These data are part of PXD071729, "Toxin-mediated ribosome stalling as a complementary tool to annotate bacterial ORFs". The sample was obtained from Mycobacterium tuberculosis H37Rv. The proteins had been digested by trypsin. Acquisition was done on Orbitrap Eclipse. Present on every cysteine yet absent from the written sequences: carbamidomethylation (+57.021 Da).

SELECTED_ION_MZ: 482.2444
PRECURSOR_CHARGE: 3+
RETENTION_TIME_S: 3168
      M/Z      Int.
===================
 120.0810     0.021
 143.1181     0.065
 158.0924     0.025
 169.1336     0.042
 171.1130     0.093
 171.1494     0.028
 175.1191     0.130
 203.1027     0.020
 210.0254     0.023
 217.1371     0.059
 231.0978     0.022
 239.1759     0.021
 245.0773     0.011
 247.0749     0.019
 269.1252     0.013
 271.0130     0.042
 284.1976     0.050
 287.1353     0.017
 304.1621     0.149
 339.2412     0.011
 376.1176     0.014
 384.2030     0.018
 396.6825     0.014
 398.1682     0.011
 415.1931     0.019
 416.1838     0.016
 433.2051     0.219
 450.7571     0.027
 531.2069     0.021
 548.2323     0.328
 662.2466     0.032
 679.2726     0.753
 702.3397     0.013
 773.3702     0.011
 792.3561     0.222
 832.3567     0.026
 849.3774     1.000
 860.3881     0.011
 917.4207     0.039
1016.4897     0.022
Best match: VVTEVGSAFNEHR
Est. probability: 90%
PTMs: none; Chemical formula: C62H97N19O21; Calculated monoisotopic mass: 1443.7106 Da; Mass error: +0.5 ppm
Fragment annotation:
175.1191 → y1
702.3397 → y5
773.3702 → y6
917.4207 → y8
1016.4897 → y9
158.0924 → y1-17
171.1494 → a2
120.0810 → imm F
Probable second peptide in the scan: IGIMDEER, 2+, precursor 481.73. Ions: b2 171.1130, b3 284.1976, y2 304.1621, y3 433.2051, y4 548.2323, y5 679.2726, y6 792.3561, y7 849.3774